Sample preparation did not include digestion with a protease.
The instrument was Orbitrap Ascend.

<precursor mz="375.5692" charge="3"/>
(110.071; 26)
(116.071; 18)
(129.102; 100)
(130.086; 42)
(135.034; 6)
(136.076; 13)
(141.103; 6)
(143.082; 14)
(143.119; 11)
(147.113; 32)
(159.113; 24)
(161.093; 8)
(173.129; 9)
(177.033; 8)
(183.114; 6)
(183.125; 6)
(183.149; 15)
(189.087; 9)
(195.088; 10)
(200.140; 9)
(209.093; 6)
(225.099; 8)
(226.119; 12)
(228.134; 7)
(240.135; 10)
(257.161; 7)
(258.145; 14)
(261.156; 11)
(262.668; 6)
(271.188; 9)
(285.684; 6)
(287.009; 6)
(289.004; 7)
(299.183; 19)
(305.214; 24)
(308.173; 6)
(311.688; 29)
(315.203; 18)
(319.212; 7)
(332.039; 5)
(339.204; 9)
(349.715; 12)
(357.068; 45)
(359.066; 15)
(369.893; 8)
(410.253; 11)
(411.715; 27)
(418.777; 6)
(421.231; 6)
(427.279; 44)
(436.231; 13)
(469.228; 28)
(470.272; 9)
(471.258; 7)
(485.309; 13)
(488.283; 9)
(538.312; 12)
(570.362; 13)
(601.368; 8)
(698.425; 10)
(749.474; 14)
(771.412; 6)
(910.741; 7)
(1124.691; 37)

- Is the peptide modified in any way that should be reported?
  No, none.

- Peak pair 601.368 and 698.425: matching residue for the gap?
  The residue mass of proline (P) is 97.053, which matches the gap of 97.057.

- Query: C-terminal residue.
  Lysine, K.

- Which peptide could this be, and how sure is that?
  - RAAKPLQVNK 99%

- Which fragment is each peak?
  129.102 [y1-H2O], 427.279 [b4], 130.086 [y1-NH3], 1124.691 [prec], 147.113 [y1], 299.183 [b3], 349.715 [y6++], 410.253 [b4-NH3], 261.156 [y2], 698.425 [y6], 488.283 [y4], 339.204 [internal PLQ], 470.272 [y4-H2O], 271.188 [a3], 601.368 [y5], 369.893 [prec-NH3+++], 319.212 [b6++], 471.258 [y4-NH3], 262.668 [b5++]

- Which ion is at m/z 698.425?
  That peak, m/z 698.425, is y6: the last 6 residues (PLQVNK), charge 1+.

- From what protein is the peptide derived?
  Serine/threonine-protein kinase VRK3 (VRK3, Q8IV63), residues 220 to 229.

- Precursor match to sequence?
  Against the calculated m/z of 375.5681, the error is +2.8 ppm.